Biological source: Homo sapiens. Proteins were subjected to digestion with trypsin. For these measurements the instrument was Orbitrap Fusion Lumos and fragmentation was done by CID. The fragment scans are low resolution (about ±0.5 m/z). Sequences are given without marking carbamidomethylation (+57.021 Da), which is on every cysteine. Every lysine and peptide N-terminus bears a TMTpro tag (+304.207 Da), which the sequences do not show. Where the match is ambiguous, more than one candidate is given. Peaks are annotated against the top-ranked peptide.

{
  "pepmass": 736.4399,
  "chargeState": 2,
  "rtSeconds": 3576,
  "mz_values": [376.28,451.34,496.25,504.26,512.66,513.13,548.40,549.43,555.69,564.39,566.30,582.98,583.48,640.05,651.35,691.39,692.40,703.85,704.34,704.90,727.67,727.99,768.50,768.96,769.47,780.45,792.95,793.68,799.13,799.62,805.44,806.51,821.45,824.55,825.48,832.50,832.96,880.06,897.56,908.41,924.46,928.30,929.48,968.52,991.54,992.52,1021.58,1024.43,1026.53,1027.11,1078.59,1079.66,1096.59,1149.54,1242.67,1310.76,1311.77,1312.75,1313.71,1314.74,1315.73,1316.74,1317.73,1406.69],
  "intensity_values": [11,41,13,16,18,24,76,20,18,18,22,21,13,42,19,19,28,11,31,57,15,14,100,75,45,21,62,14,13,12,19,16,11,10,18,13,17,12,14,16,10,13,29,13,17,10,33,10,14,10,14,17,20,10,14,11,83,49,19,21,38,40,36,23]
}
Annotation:
451.34 y(1) +K
564.39 y(2) +L
692.40 y(3) +Q
821.45 y(4) +E
968.52 y(5) +F
1096.59 y(6) +Q
376.28 b(1) +A
504.26 b(2) +Q
651.35 b(3) +F
780.45 b(4) +E
908.41 b(5) +Q
1021.58 b(6) +L
1078.59 y(6)-H2O
1079.66 y(6)-NH3
727.67 p-H2O++
Rank 1: AQFEQLK
Probability: 99%
Mods: only the fixed ones; Formula: C55[13C]14H112N12[15N]4O18; Monoisotopic mass: 1470.8692 Da; Residues the ladder does not order: none